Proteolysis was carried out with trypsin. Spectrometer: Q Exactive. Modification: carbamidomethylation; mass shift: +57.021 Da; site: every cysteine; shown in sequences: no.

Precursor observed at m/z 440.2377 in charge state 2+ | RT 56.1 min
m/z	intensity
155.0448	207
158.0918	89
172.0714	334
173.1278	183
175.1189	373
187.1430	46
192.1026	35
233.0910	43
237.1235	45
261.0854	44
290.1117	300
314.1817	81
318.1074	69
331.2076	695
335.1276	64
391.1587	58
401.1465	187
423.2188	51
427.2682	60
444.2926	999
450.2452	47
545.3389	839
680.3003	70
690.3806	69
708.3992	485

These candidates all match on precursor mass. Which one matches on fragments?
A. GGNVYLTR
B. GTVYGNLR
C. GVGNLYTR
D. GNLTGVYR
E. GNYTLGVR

The answer is GNYTLGVR, option E. b and y ions matched: 1 for A, 1 for B, 1 for C, 3 for D and 6 for E.

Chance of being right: 99%
Ions assigned: 155.0448 b2-NH3, 158.0918 y1-NH3, 172.0714 b2, 175.1189 y1, 314.1817 y3-NH3, 318.1074 b3-NH3, 331.2076 y3, 427.2682 y4-NH3, 444.2926 y4, 545.3389 y5, 708.3992 y6